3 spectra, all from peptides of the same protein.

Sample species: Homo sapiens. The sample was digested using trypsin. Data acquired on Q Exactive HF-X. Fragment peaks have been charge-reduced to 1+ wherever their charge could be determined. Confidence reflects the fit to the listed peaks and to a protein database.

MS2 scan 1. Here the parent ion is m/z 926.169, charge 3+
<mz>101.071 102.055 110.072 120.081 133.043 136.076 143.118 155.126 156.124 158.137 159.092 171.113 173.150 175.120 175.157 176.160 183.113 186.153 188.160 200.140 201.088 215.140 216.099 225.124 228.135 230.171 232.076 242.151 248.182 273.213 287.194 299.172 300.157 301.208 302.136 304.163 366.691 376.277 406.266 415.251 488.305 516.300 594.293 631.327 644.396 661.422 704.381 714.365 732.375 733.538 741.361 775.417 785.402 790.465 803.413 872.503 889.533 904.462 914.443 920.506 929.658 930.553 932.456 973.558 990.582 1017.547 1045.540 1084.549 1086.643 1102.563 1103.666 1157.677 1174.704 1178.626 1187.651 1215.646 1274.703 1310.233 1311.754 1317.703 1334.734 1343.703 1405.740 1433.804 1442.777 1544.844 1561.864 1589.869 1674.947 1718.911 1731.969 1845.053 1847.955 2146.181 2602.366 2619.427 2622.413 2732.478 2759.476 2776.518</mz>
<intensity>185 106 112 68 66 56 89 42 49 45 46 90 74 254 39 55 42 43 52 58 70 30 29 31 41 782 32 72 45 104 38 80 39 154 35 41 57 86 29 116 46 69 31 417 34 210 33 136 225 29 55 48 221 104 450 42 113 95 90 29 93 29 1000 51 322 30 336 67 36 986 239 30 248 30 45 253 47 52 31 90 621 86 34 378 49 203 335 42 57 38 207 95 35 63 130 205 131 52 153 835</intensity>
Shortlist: {"(tmt)-ANTDTAELGIQVC(cam)ALTVEK(tmt)ER": "secure, 99%"}
Annotated peaks: 101.07 immonium Q, 102.06 immonium E, 133.04 immonium C(cam), 143.12 internal LG-CO, 171.11 internal LG, 175.12 y1, 200.14 internal QV-CO, 201.09 internal AE, 215.14 internal LT, 216.10 internal NT, 228.14 internal QV, 230.17 tag ion, 232.08 internal C(cam)A, 242.15 internal IQ, 273.21 a1, 299.17 internal GIQ, 300.16 internal ELG, 301.21 b1, 302.14 internal TAE, 304.16 y2, 415.25 b2, 488.31 a3, 516.30 b3, 631.33 b4, 644.40 y3-NH3, 661.42 y3, 704.38 a5, 714.37 b5-H2O, 732.38 b5, 775.42 a6, 785.40 b6-H2O, 790.47 y4, 803.41 b6, 872.50 y5-NH3, 889.53 y5, 904.46 a7, 914.44 b7-H2O, 932.46 b7, 973.56 y6-NH3, 990.58 y6, 1017.55 a8, 1045.54 b8, 1084.55 b9-H2O, 1086.64 y7-NH3, 1102.56 b9, 1103.67 y7, 1157.68 y8-NH3, 1174.70 y8, 1187.65 a10, 1215.65 b10, 1317.70 y9-NH3, 1334.73 y9, 1343.70 b11, 1433.80 y10, 1442.78 b12, 1544.84 y11-NH3, 1561.86 y11, 1674.95 y12, 1731.97 y13, 1845.05 y14, 2146.18 y17, 2776.52 precursor

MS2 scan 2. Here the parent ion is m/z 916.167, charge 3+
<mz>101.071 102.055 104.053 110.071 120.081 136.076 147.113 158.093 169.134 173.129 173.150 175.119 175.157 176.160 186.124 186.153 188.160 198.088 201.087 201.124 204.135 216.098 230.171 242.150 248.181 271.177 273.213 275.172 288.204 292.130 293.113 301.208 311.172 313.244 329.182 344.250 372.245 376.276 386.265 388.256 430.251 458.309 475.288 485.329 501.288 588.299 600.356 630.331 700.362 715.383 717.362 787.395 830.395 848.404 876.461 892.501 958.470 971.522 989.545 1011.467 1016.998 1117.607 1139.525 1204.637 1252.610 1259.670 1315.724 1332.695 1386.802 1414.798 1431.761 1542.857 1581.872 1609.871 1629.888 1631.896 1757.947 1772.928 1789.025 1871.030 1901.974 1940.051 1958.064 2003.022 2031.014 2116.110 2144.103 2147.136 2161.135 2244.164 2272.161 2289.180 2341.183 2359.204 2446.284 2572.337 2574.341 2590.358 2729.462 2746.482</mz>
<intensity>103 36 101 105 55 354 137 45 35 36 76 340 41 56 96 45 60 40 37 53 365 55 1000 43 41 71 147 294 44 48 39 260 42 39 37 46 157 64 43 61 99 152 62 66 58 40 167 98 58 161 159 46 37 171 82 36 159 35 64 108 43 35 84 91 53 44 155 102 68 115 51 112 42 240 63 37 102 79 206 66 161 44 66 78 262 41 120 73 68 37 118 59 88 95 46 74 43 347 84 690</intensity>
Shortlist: {"(tmt)-AALDDQDK(tmt)VQSQLSMAEAVLR": "secure, 99%"}
Annotated peaks: 101.07 immonium Q, 102.06 immonium E, 104.05 immonium M, 158.09 y1-NH3, 175.12 y1, 230.17 tag ion, 271.18 y2-NH3, 273.21 a1, 288.20 y2, 301.21 b1, 311.17 internal SQL-H2O, 329.18 internal SQL, 344.25 a2, 372.25 b2, 458.31 y4, 485.33 b3, 600.36 b4, 715.38 b5, 876.46 y8, 958.47 b7, 989.55 y9, 1117.61 y10, 1204.64 y11, 1315.72 b8, 1332.70 y12, 1386.80 a9, 1414.80 b9, 1431.76 y13, 1542.86 b10, 1629.89 b11, 1757.95 b12, 1789.03 y14, 1871.03 b13, 1940.05 b14-H2O, 1958.06 b14, 2147.14 y17, 2244.16 y18-H2O, 2272.16 b17-NH3, 2289.18 b17, 2446.28 y20, 2746.48 precursor

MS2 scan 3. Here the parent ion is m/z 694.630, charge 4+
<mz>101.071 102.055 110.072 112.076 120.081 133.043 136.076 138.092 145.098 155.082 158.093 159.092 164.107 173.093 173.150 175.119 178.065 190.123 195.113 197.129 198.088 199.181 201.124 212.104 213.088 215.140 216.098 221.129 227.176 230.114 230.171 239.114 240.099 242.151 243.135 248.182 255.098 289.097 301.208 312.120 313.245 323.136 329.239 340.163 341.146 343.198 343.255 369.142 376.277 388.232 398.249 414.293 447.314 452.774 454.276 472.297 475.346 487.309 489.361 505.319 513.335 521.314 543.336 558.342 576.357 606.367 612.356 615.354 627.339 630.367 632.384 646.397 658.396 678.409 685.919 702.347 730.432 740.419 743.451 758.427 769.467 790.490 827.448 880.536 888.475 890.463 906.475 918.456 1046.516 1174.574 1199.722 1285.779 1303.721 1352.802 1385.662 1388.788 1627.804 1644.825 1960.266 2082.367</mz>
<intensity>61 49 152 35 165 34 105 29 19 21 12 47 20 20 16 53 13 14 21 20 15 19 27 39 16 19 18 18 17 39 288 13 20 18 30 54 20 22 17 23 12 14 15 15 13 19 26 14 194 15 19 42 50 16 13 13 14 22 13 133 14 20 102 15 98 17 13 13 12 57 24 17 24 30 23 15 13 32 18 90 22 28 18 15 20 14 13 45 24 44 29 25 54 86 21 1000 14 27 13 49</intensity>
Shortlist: {"(tmt)-ALESQC(cam)QQQTQLIEVLTAEK(tmt)": "secure, 99%"}
Annotated peaks: 101.07 immonium Q, 102.06 immonium E, 133.04 immonium C(cam), 230.17 tag ion, 301.21 b1, 343.20 internal TQL, 376.28 y1, 414.29 b2, 487.31 y2-H2O, 505.32 y2, 543.34 b3, 558.34 y3-H2O, 576.36 y3, 612.36 b4-H2O, 630.37 b4, 678.41 y10-NH3(2+), 730.43 a5, 740.42 b5-H2O, 758.43 b5, 790.49 y5, 890.46 a6, 918.46 b6, 1046.52 b7, 1174.57 b8, 1385.66 b10-H2O, 1627.80 b12-NH3, 1644.83 b12

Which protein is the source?
FYVE and coiled-coil domain-containing protein 1 (FYCO1, Q9BQS8).

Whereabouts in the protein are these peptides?
ALESQCQQQTQLIEVLTAEK (732-751), AALDDQDKVQSQLSMAEAVLR (801-821), ANTDTAELGIQVCALTVEKER (901-921).

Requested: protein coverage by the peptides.
Residues covered: 62; residues in the protein: 1478; coverage: 4%.